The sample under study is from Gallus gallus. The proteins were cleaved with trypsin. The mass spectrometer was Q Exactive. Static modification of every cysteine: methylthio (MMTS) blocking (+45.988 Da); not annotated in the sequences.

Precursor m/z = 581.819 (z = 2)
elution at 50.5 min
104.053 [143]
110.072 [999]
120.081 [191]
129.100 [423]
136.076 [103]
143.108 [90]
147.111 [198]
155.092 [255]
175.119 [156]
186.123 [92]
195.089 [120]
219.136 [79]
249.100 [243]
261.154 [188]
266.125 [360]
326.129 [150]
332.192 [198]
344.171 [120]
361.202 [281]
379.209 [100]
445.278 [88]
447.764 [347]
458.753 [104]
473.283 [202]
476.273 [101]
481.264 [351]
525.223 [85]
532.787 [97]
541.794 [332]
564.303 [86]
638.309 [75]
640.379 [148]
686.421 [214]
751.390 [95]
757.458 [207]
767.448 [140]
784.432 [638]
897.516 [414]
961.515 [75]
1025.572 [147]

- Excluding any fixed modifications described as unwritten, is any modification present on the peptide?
  No reportable modification.

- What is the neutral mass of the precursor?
  Computed: 1161.623 Da. Method: (m/z − 1.00728) × 2.

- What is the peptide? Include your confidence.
  HQLPVDINAR
Estimated confidence: very high
Other candidates: none

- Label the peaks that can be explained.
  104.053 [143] ?
110.072 [999] imm. H
120.081 [191] ?
129.100 [423] ?
136.076 [103] ?
143.108 [90] ?
147.111 [198] ?
155.092 [255] ?
175.119 [156] y1
186.123 [92] ?
195.089 [120] ?
219.136 [79] ?
249.100 [243] b2-NH3
261.154 [188] ?
266.125 [360] b2
326.129 [150] ?
332.192 [198] ?
344.171 [120] ?
361.202 [281] b3-H2O
379.209 [100] b3
445.278 [88] ?
447.764 [347] ?
458.753 [104] ?
473.283 [202] y4
476.273 [101] ?
481.264 [351] ?
525.223 [85] ?
532.787 [97] ?
541.794 [332] ?
564.303 [86] ?
638.309 [75] ?
640.379 [148] ?
686.421 [214] ?
751.390 [95] ?
757.458 [207] ?
767.448 [140] ?
784.432 [638] y7
897.516 [414] y8
961.515 [75] ?
1025.572 [147] y9

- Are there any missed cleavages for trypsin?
  It has none.

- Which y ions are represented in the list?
  y1, y4, y7, y8 and y9.

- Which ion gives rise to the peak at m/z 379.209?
  The ion b3 gives the peak at m/z 379.209; it corresponds to the first 3 residues (HQL), charge 1+.

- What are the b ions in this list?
  b2 and b3.